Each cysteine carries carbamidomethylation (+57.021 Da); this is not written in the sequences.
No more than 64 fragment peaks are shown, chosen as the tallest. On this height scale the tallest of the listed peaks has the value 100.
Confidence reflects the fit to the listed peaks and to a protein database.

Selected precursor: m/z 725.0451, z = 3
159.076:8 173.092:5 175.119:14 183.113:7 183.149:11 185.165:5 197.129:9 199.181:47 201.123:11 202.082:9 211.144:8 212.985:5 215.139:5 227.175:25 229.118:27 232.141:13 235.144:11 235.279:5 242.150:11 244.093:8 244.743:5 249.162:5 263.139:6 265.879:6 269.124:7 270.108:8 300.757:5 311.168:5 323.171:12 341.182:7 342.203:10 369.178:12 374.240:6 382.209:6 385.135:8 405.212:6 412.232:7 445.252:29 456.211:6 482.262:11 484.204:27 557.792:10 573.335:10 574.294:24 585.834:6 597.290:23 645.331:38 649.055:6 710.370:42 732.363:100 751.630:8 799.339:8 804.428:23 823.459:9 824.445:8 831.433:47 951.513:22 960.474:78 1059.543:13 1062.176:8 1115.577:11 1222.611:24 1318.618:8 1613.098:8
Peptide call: IIDPDGVIQYVEVSAENVGR
Confidence in the match: 99%
Formula: C95H153N25O33
Error: +3.3 ppm
Precursor neutral mass: 2172.113 Da
Termini: one end was not made by the enzyme
Order not fixed by the main ion series: P4-V7, N17-V18
Interpreted peaks: 159.076 = internal-SA, 175.119 = y(1), 199.181 = a(2), 201.123 = internal-ID-CO, 227.175 = b(2), 229.118 = internal-ID, 232.141 = y(2), 235.144 = internal-YV-CO, 242.150 = internal-IQ, 244.093 = internal-EN, 263.139 = internal-YV, 270.108 = internal-PDG, 323.171 = y(6) 2+, 342.203 = b(3), 369.178 = internal-PDGV, 385.135 = internal-DPDG, 405.212 = internal-IQY, 445.252 = y(4), 482.262 = internal-PDGVI, 574.294 = y(5), 645.331 = y(6), 710.370 = b(7), 732.363 = y(7), 823.459 = b(8), 831.433 = y(8), 951.513 = b(9), 960.474 = y(9), 1059.543 = y(10), 1222.611 = y(11)

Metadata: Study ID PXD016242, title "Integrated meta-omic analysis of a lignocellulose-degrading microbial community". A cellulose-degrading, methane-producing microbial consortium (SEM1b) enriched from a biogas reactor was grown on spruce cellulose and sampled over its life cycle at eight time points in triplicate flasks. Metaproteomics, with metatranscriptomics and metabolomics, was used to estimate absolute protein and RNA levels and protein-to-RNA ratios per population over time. Digestion was done with trypsin. The instrument in this experiment was Q Exactive; ions were fragmented by HCD.